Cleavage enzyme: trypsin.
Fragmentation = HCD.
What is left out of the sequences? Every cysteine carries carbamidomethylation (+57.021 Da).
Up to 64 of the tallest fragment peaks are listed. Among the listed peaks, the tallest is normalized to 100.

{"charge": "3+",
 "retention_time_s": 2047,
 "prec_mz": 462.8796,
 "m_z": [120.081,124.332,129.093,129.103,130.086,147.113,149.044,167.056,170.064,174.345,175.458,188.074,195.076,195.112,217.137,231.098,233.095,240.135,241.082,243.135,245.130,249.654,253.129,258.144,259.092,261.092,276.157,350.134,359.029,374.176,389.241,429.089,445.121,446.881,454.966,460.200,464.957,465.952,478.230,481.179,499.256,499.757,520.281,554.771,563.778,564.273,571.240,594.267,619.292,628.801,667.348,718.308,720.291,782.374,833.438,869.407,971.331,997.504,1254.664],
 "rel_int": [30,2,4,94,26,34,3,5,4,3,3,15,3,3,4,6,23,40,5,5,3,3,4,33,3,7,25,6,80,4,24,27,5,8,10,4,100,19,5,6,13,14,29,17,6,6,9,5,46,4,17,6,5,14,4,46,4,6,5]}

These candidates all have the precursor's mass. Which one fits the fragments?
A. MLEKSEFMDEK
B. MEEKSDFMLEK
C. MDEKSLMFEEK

Choice B (MEEKSDFMLEK). b and y ions matched: 4 for A, 12 for B and 2 for C.

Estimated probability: 0.99
Fragment assignments: {"129.103": "y1-H2O", "619.292": "y10-H2O 2+", "869.407": "y7", "147.113": "y1", "258.144": "y2-H2O", "120.081": "imm. F", "520.281": "y4", "130.086": "y1-NH3", "276.157": "y2", "389.241": "y3", "233.095": "a2", "554.771": "y9-H2O 2+", "667.348": "y5", "499.757": "y8 2+ isotope", "782.374": "y6", "499.256": "y8 2+", "261.092": "b2", "350.134": "internal-SDF", "231.098": "internal-EE-CO", "997.504": "y8", "563.778": "y9 2+", "481.179": "internal-SDFM", "241.082": "internal-EE-H2O", "720.291": "b6", "243.135": "internal-LE", "478.230": "internal-KSDF", "217.137": "internal-ML-CO", "374.176": "internal-MLE", "259.092": "internal-EE", "245.130": "internal-ML"}